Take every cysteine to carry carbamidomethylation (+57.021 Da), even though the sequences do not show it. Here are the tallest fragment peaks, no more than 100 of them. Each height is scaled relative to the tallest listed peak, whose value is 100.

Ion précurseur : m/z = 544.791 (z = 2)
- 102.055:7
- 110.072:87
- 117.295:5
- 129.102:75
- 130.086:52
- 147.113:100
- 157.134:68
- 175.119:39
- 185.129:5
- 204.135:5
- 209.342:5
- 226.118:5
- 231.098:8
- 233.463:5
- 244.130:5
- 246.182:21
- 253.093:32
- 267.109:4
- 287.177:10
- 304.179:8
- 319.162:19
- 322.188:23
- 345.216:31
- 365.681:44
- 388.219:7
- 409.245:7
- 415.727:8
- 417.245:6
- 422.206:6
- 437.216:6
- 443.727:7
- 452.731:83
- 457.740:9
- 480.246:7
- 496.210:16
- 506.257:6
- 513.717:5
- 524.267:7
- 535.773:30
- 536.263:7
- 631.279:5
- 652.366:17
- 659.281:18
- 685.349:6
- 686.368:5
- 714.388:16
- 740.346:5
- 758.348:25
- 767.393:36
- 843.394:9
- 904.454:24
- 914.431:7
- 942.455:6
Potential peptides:
#1 AIHDKDYVK, 99%
Mods: none | Monoisotopic mass: 1087.5662 Da | Explained intensity: 65% | Bonds covered: 7 of 8 | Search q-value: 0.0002 | Source protein: Alpha-aminoadipic semialdehyde synthase, mitochondrial (AASS, Q9UDR5) | Order not fixed by the main ion series: A1-I2
Fragment annotation:
147.113  y1
246.182  y2
409.245  y3
524.267  y4
652.366  y5
767.393  y6
904.454  y7
452.731  y7^2
185.129  b2
322.188  b3
437.216  b4
843.394  b7
422.206  b7^2
129.102  y1-H2O
130.086  y1-NH3
506.257  y4-H2O
443.727  y7-H2O^2
304.179  b3-H2O
157.134  a2
244.130  internal-DK
253.093  internal-HD
110.072  imm H

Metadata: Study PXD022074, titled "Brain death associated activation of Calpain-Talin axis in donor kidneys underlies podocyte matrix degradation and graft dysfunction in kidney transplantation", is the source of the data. The sample analysed here came from Homo sapiens. Conditions of this sample: run type: fraction series; material: kidney cortex biopsy, pooled; fraction: gel slice 08. Proteolytic enzyme: trypsin. Acquisition was done on Q Exactive HF.